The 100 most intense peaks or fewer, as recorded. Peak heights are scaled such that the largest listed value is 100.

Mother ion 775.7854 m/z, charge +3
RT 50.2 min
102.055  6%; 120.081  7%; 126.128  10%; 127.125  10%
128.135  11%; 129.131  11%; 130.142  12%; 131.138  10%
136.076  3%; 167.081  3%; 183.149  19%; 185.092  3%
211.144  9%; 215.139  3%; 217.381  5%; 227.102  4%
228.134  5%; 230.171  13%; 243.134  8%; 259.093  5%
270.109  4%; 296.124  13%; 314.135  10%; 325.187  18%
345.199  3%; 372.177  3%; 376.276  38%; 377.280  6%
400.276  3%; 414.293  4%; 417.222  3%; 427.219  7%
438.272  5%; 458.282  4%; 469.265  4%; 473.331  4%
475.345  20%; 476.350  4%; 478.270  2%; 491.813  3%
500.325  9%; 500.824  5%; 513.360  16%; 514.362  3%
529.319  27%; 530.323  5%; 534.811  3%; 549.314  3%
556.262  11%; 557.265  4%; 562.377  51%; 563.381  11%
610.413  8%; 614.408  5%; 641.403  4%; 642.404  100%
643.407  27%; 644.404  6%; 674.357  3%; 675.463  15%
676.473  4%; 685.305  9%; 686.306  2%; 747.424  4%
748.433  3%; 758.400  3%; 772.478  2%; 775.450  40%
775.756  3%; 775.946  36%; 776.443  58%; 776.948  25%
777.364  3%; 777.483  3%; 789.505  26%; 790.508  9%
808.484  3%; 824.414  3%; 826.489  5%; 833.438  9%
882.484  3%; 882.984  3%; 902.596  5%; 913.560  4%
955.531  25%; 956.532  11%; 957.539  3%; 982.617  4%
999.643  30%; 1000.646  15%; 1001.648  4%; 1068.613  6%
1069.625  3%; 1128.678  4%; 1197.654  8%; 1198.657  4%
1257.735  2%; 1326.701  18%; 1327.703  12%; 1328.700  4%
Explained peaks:
mz,ion
102.055,immonium E
126.128,tag reporter
127.125,tag reporter
128.135,tag reporter
129.131,tag reporter
130.142,tag reporter
131.138,tag reporter
167.081,int. PS-H2O
183.149,int. IP-CO
185.092,int. PS
211.144,int. IP
215.139,int. EL-CO
227.102,int. EP
228.134,int. IN
230.171,intact tag
243.134,int. EL
259.093,int. EE
296.124,int. PSE-H2O
314.135,int. PSE
325.187,int. PIN
345.199,b1
372.177,int. ELE
376.276,y1
377.280,y1 13C
427.219,int. IPSE
438.272,int. PINL
458.282,b2
475.345,y2
476.350,y2 13C
491.813,y7-NH3^2+
500.325,y7^2+
500.824,y7^2+ 13C
529.319,b3
530.323,b3 13C
556.262,int. PSELE
557.265,int. PSELE 13C
562.377,y3
563.381,y3 13C
614.408,a4
642.404,b4
643.407,b4 13C
675.463,y4
676.473,y4 13C
685.305,int. PSELEE
686.306,int. PSELEE 13C
772.478,y5-NH3
789.505,y5
790.508,y5 13C
808.484,b6-H2O
826.489,b6
902.596,y6
955.531,b7
956.532,b7 13C
957.539,b7 13C2
982.617,y7-NH3
999.643,y7
1000.646,y7 13C
1001.648,y7 13C2
1068.613,b8
1069.625,b8 13C
1128.678,y8
1197.654,b9
1198.657,b9 13C
1257.735,y9
1326.701,b10
1327.703,b10 13C
1328.700,b10 13C2
Assignment: (tmt)-DLAIPSELEEPINLSVK(tmt)
How sure: very strong
Mods: a TMT 6/10/11-plex tag on the N-terminus and a TMT 6/10/11-plex tag on K17; Molecular formula: C99[13C]8H179N21[15N]2O33; Calculated monoisotopic mass: 2324.3245 Da; Precursor mass error: +4.3 ppm; Intensity explained: 73%; Protein's organism: Rattus norvegicus; Precursor neutral mass: 2324.334 Da; Residues whose order the peaks leave open: P5-S6

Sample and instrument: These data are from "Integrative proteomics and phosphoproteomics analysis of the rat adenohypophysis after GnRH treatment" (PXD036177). The biological source of the sample is Rattus norvegicus. Experimental condition: material: adenohypophysis; multiplexed conditions: negative control and GnRH (gonadorelin) treated. Cleavage enzyme: trypsin. Fragmentation: HCD; instrument: Q Exactive HF.